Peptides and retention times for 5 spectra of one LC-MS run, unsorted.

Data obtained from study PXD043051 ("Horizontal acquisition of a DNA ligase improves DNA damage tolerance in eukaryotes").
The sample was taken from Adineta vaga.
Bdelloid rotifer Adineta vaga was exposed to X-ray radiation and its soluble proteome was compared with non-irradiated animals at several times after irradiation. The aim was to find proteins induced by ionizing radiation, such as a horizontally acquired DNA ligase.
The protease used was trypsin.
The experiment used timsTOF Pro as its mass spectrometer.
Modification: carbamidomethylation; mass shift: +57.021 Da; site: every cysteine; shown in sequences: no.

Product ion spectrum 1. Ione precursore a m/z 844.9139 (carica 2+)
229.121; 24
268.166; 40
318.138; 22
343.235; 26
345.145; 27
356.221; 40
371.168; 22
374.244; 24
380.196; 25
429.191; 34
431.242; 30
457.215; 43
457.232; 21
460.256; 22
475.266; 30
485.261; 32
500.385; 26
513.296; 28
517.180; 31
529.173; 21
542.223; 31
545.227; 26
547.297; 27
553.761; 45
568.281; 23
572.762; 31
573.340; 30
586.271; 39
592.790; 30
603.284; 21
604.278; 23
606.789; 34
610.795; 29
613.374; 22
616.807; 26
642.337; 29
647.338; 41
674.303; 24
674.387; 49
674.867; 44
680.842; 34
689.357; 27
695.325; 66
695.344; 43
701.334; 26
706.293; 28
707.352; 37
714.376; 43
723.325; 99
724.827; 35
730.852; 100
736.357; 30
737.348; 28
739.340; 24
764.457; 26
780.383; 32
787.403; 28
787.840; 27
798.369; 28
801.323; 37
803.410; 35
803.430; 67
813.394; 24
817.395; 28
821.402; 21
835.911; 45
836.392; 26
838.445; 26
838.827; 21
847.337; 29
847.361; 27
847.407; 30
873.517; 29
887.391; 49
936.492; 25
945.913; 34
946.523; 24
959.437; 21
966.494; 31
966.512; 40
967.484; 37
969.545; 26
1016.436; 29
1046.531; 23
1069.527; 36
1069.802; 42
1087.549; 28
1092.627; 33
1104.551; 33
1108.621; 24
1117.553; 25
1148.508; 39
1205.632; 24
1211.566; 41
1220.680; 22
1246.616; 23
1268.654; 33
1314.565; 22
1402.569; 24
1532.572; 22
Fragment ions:
229.121,b2+
457.232,b4+
460.256,y4+
573.340,y5+
586.271,b5+
616.807,y10++
674.303,y11++
674.387,y6+
695.344,a6+
723.325,b6+
730.852,y12++
787.403,y13++
803.430,y7+
835.911,precursor-H2O++
836.392,precursor-NH3++
966.494,y8+
1211.566,b10-H2O+
Candidate: DILDEHYETLNQAK
Match confidence: confident
Not ruled out: none in contention
RT (min): 46.4

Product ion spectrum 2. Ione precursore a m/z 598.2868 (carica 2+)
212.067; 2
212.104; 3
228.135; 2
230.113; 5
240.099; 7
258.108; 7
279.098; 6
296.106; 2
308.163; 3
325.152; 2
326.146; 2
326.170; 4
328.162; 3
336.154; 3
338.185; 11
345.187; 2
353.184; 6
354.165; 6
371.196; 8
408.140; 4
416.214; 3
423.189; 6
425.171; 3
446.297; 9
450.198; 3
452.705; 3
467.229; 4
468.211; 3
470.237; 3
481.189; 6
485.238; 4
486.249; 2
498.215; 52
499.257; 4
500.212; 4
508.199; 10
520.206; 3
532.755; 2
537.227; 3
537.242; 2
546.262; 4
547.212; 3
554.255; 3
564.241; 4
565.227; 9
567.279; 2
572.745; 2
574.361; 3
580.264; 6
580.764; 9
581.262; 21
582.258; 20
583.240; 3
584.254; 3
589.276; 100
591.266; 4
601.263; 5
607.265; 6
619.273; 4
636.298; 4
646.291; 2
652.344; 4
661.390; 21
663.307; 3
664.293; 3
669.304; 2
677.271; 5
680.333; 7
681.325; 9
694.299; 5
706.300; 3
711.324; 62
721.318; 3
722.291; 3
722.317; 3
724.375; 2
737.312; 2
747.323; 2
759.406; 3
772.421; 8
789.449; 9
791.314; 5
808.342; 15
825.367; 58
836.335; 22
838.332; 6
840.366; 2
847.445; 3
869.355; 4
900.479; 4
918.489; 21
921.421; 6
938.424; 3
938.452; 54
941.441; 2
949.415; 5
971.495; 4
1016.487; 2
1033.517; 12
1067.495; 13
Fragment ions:
228.135,LN internal
230.113,a2+
240.099,b2-H2O+
258.108,b2+
328.162,NNV internal
338.185,y2+
353.184,b3-H2O+
354.165,b3-NH3+
371.196,b3+
467.229,b4-H2O+
468.211,b4-NH3+
481.189,y3-NH3+
485.238,b4+
498.215,y3+
580.264,y4-NH3+
581.262,b5-H2O+
582.258,b5-NH3+
589.276,precursor-H2O++
680.333,b6-H2O+
681.325,b6-NH3+
694.299,y5-NH3+
711.324,y5+
808.342,y6-NH3+
825.367,y6+
840.366,b7-H2O+
921.421,y7-NH3+
938.452,y7+
1067.495,y8+
Candidate: QELNNVCYR
Match confidence: probable
Not ruled out: none in contention
RT (min): 21.0

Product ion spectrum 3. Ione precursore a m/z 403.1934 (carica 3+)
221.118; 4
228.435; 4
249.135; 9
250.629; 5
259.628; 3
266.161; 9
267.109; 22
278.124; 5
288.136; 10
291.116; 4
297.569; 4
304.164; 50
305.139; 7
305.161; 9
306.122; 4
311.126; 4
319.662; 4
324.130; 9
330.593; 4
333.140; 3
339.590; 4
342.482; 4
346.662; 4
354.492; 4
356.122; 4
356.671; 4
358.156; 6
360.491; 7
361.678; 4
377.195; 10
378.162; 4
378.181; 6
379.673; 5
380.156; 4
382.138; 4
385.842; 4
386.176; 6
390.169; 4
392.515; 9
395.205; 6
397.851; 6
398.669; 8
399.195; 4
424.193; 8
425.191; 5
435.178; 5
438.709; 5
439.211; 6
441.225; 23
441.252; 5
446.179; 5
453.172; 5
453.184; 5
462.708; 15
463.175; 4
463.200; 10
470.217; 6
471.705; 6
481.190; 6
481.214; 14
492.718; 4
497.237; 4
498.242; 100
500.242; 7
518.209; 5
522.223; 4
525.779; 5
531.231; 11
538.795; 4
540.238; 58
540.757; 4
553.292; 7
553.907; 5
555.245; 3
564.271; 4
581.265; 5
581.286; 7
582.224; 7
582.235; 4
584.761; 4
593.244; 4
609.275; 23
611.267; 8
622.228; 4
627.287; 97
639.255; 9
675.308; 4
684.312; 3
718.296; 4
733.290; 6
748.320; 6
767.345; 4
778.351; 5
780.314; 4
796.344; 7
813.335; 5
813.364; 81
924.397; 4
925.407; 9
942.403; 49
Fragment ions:
249.135,b2-NH3+
266.161,b2+
267.109,HE internal
304.164,y2+
305.139,y5-H2O++
306.122,EGH-H2O internal
324.130,EGH internal
346.662,b5-H2O++
377.195,b3-H2O+
378.181,b3-NH3+
395.205,b3+
398.669,y6-NH3++
424.193,y3-NH3+
441.225,y3+
453.172,EGHE internal
462.708,y7-H2O++
463.200,y7-NH3++
471.705,y7++
481.214,y4-NH3+
498.242,y4+
531.231,y8-H2O++
540.238,y8++
553.292,a4+
581.286,b4+
582.235,HEWE internal
609.275,y5-H2O+
627.287,y5+
767.345,b6+
796.344,y6-NH3+
813.364,y6+
924.397,y7-H2O+
942.403,y7+
Candidate: KHEWEGHER
Match confidence: confident
Not ruled out: none in contention
RT (min): 1.6

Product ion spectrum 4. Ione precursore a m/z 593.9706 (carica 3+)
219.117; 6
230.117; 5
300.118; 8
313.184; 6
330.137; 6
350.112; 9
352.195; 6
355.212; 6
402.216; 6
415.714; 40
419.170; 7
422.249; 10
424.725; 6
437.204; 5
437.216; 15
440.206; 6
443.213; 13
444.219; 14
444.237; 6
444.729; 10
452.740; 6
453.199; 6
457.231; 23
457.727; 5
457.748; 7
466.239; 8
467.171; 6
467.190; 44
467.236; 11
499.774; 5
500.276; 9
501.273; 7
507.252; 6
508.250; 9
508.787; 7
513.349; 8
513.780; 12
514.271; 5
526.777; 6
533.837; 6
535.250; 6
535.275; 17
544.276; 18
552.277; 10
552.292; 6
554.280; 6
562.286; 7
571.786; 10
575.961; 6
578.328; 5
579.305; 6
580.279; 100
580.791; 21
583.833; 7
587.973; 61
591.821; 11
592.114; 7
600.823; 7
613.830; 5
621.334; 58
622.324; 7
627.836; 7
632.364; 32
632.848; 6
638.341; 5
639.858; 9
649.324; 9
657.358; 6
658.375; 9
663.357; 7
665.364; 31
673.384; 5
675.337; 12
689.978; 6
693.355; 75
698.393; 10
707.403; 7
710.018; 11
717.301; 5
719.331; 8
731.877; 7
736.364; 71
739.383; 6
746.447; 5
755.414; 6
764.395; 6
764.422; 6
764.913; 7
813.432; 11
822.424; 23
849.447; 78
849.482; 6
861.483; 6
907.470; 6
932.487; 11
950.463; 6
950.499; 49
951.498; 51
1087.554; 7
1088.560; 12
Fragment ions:
350.112,b3-H2O+
415.714,b7++
437.216,y3+
443.213,DDVL internal
457.231,b8-H2O++
466.239,b8++
467.190,b4+
467.236,y8-NH3++
508.250,y4+
513.780,b9-H2O++
535.275,y9-H2O++
544.276,y9++
552.277,a5+
580.279,b5+
587.973,precursor-H2O+++
591.821,y10-H2O++
600.823,y10++
621.334,y5+
627.836,b11-H2O++
657.358,y11++
663.357,b12-H2O++
665.364,a6+
675.337,b6-H2O+
693.355,b6+
698.393,y12-NH3++
719.331,y6-NH3+
736.364,y6+
755.414,y13-H2O++
764.422,y13++
849.447,y7+
932.487,y8-H2O+
950.499,y8+
951.498,y8+ iso1
1087.554,y9+
Candidate: HDDVLLHTLDLAFDR
Match confidence: confident
Not ruled out: none in contention
RT (min): 77.9

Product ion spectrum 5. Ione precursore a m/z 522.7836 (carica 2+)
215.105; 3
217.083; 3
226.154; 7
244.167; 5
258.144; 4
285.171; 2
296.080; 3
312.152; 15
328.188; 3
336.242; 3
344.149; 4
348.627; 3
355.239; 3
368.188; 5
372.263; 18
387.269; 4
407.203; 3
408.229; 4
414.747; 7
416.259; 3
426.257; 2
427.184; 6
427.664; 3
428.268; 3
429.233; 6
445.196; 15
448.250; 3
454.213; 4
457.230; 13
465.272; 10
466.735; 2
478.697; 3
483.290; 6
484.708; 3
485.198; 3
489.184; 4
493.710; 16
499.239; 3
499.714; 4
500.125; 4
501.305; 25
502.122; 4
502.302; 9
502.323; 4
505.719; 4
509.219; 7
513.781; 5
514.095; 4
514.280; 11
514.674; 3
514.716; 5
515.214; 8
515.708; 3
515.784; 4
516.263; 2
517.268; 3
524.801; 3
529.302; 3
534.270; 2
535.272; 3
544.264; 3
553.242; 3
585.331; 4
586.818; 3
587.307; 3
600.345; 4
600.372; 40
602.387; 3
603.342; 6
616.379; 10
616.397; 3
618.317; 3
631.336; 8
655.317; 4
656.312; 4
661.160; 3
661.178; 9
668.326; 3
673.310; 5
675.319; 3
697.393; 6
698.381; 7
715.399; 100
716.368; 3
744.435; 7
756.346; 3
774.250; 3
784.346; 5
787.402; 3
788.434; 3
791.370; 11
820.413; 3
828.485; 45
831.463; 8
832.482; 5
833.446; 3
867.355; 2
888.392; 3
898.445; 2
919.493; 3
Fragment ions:
215.105,DV internal
217.083,b2+
226.154,y2-H2O+
244.167,y2+
258.144,EK internal
312.152,b3-H2O+
328.188,LDV internal
344.149,DVE internal
355.239,y3-NH3+
372.263,y3+
414.747,y7++
427.184,b4-H2O+
429.233,TLDV internal
445.196,b4+
457.230,LDVE internal
465.272,y8++
483.290,y4-H2O+
501.305,y4+
513.781,precursor-H2O++
544.264,b5+
600.372,y5+
673.310,b6+
697.393,y6-H2O+
698.381,y6-NH3+
715.399,y6+
828.485,y7+
898.445,b8+
Candidate: DTLDVEKPK
Match confidence: confident
Not ruled out: none in contention
RT (min): 16.3